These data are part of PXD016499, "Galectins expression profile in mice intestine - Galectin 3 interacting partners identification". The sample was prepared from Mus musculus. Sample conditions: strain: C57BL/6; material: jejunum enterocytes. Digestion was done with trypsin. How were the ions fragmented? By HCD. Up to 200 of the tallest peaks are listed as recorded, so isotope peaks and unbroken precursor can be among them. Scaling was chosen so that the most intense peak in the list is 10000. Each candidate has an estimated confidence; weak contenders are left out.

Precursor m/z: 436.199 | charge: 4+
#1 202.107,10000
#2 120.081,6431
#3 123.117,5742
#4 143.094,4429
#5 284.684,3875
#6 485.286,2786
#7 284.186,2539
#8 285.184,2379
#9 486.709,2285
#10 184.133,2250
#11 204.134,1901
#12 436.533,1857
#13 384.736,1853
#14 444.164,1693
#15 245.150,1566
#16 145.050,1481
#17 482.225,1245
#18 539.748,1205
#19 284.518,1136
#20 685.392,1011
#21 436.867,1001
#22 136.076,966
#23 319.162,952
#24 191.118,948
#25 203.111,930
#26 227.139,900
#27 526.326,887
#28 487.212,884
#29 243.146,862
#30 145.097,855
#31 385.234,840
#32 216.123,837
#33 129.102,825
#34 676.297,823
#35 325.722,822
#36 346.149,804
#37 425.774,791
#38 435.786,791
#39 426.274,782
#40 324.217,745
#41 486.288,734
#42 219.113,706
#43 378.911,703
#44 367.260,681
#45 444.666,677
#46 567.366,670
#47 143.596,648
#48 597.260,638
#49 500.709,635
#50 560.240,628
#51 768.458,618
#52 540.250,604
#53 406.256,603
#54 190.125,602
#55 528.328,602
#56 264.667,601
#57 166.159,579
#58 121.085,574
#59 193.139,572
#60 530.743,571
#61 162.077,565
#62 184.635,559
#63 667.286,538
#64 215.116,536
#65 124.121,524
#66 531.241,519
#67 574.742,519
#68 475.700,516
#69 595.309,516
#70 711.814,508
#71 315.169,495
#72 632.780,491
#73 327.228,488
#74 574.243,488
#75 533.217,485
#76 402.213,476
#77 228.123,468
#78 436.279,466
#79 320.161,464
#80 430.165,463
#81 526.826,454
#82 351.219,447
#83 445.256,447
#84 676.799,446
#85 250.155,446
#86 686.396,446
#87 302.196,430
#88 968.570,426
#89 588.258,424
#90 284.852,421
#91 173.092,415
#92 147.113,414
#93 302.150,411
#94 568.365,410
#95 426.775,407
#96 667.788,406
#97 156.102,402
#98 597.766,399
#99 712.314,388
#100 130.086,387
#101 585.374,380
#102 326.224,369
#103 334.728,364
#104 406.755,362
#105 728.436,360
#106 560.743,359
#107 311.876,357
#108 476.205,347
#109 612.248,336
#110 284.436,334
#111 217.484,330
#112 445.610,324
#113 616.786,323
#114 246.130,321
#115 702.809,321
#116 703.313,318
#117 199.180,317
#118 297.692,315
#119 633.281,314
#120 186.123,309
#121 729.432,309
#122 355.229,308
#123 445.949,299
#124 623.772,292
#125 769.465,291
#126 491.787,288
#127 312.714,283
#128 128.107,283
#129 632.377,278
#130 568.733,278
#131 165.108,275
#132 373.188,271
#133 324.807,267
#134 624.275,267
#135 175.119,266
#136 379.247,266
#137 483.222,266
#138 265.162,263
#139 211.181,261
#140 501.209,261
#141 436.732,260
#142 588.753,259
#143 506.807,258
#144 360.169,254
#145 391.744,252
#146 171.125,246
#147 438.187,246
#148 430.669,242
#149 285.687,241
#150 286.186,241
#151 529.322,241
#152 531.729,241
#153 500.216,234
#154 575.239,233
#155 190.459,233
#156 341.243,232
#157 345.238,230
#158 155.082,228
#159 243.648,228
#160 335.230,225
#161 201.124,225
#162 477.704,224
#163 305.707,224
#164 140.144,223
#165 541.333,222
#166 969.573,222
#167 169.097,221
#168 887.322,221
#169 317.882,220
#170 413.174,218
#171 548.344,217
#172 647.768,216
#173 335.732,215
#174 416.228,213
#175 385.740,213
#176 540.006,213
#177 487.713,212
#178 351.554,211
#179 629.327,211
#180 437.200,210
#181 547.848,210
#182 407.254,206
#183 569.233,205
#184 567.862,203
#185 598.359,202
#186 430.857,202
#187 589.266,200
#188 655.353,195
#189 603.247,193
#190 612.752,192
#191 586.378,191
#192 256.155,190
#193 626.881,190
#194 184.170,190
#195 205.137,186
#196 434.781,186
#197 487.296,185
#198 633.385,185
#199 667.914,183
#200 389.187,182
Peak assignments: 120.081 is immonium F | 121.085 is immonium F isotope | 129.102 is y1-H2O | 130.086 is y1-NH3 | 136.076 is immonium Y | 147.113 is y1 | 186.123 is y2-H2O | 191.118 is a2 | 204.134 is y2 | 205.137 is y2 isotope | 219.113 is b2 | 302.150 is b3-H2O | 319.162 is y3 | 320.161 is b3 | 373.188 is b4-H2O | 482.225 is y4 | 588.258 is y10-H2O^2+ | 595.309 is y5 | 597.260 is y10^2+ | 597.766 is y10^2+ isotope | 623.772 is y11-H2O^2+ | 624.275 is y11-H2O^2+ isotope | 632.780 is y11^2+ | 633.281 is y11^2+ isotope | 667.286 is y12-H2O^2+ | 667.788 is y12-H2O^2+ isotope | 676.297 is y12^2+ | 676.799 is y12^2+ isotope | 702.809 is y13-H2O^2+ | 703.313 is y13-H2O^2+ isotope | 711.814 is y13^2+ | 712.314 is y13^2+ isotope | 887.322 is b9
Candidate: FATASADGQIFIYDGK and a calcium ion in place of two protons (+37.947 Da), position not fixed by the fragments (medium, 75%)
Neutral mass: 1740.767 Da